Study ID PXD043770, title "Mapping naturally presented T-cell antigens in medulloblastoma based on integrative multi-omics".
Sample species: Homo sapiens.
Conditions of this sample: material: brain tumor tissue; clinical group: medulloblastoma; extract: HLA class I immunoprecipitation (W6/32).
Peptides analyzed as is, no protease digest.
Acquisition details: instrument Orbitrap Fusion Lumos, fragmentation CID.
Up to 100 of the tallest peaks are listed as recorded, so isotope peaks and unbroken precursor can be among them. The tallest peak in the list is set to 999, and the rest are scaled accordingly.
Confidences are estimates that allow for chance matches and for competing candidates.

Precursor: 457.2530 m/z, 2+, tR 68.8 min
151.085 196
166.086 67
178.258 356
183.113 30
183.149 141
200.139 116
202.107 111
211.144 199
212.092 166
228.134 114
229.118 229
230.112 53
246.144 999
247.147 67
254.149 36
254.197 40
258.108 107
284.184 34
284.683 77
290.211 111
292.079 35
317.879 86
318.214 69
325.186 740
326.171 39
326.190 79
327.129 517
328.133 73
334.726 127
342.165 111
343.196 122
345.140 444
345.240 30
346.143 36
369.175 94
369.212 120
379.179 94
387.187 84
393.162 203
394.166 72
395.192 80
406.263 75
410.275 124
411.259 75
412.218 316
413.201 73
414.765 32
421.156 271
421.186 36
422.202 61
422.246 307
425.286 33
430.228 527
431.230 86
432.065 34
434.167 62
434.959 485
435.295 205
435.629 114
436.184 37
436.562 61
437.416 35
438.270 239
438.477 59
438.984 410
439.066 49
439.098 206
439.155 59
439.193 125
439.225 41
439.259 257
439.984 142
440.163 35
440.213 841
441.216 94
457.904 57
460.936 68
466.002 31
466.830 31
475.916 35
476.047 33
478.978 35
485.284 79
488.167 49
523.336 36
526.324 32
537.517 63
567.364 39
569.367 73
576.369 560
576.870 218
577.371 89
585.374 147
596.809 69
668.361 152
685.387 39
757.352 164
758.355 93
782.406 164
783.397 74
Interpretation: SAADIPINI
Confidence: confident
Formula: C40H68N10O14; Precursor mass error: -0.2 ppm; Explained intensity: 37%; Bond coverage: 4 of 8; Protein match: Filamin-A (FLNA, P21333); Protein positions: 1967-1975; Protein's organism: Homo sapiens; Neutral mass: 912.491 Da
Ion assignments: y2 (246.144), b5-H2O (440.213), int. PIN (325.186), b4-H2O (327.129), b4 (345.140), y4-NH3 (439.259), y4-H2O (438.270), y2-NH3 (229.118), b8 (782.406), b7 (668.361), y2-H2O (228.134), int. AAD (258.108), b5-H2O iso1 (441.216), int. PIN iso1 (326.190), y5 (569.367), b4-H2O iso1 (328.133), y2 iso1 (247.147), b3 (230.112), int. DIP (326.171), b4 iso1 (346.143)